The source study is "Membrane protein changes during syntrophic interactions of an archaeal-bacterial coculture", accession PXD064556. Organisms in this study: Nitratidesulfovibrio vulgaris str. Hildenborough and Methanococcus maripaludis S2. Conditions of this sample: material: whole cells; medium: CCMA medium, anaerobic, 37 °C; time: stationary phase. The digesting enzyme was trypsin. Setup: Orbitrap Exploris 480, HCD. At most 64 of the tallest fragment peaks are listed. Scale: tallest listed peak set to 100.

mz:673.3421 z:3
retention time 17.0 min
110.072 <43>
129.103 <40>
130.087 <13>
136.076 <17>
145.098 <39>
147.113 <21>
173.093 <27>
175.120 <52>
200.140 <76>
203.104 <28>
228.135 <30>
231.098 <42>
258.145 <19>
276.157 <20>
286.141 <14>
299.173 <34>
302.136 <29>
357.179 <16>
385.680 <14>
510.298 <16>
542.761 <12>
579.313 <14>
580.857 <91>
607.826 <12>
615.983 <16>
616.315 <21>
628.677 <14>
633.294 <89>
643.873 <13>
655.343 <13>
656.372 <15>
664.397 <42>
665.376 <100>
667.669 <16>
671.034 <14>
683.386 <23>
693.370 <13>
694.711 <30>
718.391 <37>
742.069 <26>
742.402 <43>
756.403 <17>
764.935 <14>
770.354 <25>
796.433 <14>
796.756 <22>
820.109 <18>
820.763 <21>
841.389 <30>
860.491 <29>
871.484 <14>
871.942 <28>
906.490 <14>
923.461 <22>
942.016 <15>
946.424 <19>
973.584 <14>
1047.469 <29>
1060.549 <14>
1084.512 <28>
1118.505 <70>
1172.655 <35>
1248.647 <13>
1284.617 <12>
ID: TANGYKVTVGSVAHPMEEK
Probability: 0.99
PTMs: none; Molecular formula: C87H140N24O29S; Precursor error: +5.2 ppm; Source protein: Desulfoferrodoxin (dfx, P20418); Residues: 56-74; Taxon: Nitratidesulfovibrio vulgaris; Observed mass: 2017.004 Da; Residues whose order the peaks leave open: T1-A2, N3-Y5, K6-V9, G10-V12, P15-M16
Assigned peaks:
110.072 <43> [imm. H]
129.103 <40> [y1-18]
130.087 <13> [y1-17]
136.076 <17> [imm. Y]
145.098 <39> [a2]
147.113 <21> [y1]
173.093 <27> [b2]
175.120 <52> [unknown]
200.140 <76> [unknown]
203.104 <28> [y3^2]
228.135 <30> [unknown]
231.098 <42> [unknown]
258.145 <19> [y2-18]
276.157 <20> [y2]
286.141 <14> [unknown]
299.173 <34> [unknown]
302.136 <29> [unknown]
357.179 <16> [unknown]
385.680 <14> [y6^2]
510.298 <16> [unknown]
542.761 <12> [y10^2]
579.313 <14> [unknown]
580.857 <91> [unknown]
607.826 <12> [unknown]
615.983 <16> [y17^3]
616.315 <21> [y17^3 isotope]
628.677 <14> [unknown]
633.294 <89> [y5]
643.873 <13> [unknown]
655.343 <13> [unknown]
656.372 <15> [unknown]
664.397 <42> [unknown]
665.376 <100> [unknown]
667.669 <16> [precursor-17^3]
671.034 <14> [unknown]
683.386 <23> [unknown]
693.370 <13> [b14^2]
694.711 <30> [unknown]
718.391 <37> [unknown]
742.069 <26> [unknown]
742.402 <43> [unknown]
756.403 <17> [y14^2]
764.935 <14> [unknown]
770.354 <25> [y6]
796.433 <14> [unknown]
796.756 <22> [unknown]
820.109 <18> [unknown]
820.763 <21> [unknown]
841.389 <30> [y7]
860.491 <29> [unknown]
871.484 <14> [unknown]
871.942 <28> [b17^2]
906.490 <14> [unknown]
923.461 <22> [y17^2]
942.016 <15> [unknown]
946.424 <19> [unknown]
973.584 <14> [unknown]
1047.469 <29> [unknown]
1060.549 <14> [b11-18]
1084.512 <28> [y10]
1118.505 <70> [unknown]
1172.655 <35> [unknown]
1248.647 <13> [unknown]
1284.617 <12> [unknown]